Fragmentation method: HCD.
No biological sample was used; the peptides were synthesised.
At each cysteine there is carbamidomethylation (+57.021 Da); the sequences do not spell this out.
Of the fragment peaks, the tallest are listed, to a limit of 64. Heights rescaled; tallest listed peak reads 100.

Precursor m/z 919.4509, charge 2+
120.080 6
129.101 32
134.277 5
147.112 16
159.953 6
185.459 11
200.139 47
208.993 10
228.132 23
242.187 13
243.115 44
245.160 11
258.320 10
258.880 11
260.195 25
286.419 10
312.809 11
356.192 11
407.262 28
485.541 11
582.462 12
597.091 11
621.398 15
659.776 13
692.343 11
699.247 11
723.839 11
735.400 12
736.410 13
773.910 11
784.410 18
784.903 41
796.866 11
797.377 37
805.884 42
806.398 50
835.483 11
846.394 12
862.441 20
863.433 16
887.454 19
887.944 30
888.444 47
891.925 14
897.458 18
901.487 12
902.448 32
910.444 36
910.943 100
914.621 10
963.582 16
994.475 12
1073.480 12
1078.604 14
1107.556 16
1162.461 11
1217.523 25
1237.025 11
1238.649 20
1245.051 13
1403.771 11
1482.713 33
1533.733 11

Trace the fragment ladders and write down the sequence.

The precursor at m/z 919.4509 with charge 2+ has a neutral mass of 1836.887 Da.

y series, read from the C-terminus, beginning at water plus a proton (19.018):
y1 147.112: +128.094 = K
y2 260.195: +113.083 = L/I
y3 407.262: +147.067 = F
y5 621.398: +214.136 = a gap (could be L/I + T, in either order)
y6 736.410: +115.012 = D
y7 835.483: +99.073 = V
y8 963.582: +128.099 = K
y9 1078.604: +115.022 = D
y10 1238.649: +160.045 = C(+57.02)
y12 1482.713: +244.064 = a gap (could be D + E, in either order)
Step from the last y ion to MH+: 355.18 = unidentified residues

b series, N-terminal end first, starting from the mass of a proton (1.007):
b2 228.132: +227.125 = a gap (could be A + R, or L/I + N, or Q + V, in either order)
b3 356.192: +128.060 = Q
b ion 1217.523: +861.331 = unidentified residues

Result: <gap 227.125>Q<gap 244.064>CDKVD<gap 214.136>FLK, incomplete where a mass is shown. L = Leu or Ile.

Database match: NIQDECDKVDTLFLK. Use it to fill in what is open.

227.125 = NI (calculated 227.127)
244.064 = DE (calculated 244.070)
214.136 = TL (calculated 214.132)
Total: 1836.893 Da calculated, 1836.887 Da from the precursor.

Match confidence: confident
Annotated peaks: 120.080 -> F immonium | 129.101 -> y1-H2O | 147.112 -> y1 | 200.139 -> a2 | 228.132 -> b2 | 260.195 -> y2 | 356.192 -> b3 | 407.262 -> y3 | 621.398 -> y5 | 659.776 -> b11^2 | 736.410 -> y6 | 796.866 -> y13-H2O^2 | 797.377 -> y13-NH3^2 | 805.884 -> y13^2 | 835.483 -> y7 | 846.394 -> b14^2 | 862.441 -> y14^2 | 910.444 -> parent-H2O^2 | 910.943 -> parent-NH3^2 | 963.582 -> y8 | 1078.604 -> y9 | 1217.523 -> b10 | 1238.649 -> y10 | 1482.713 -> y12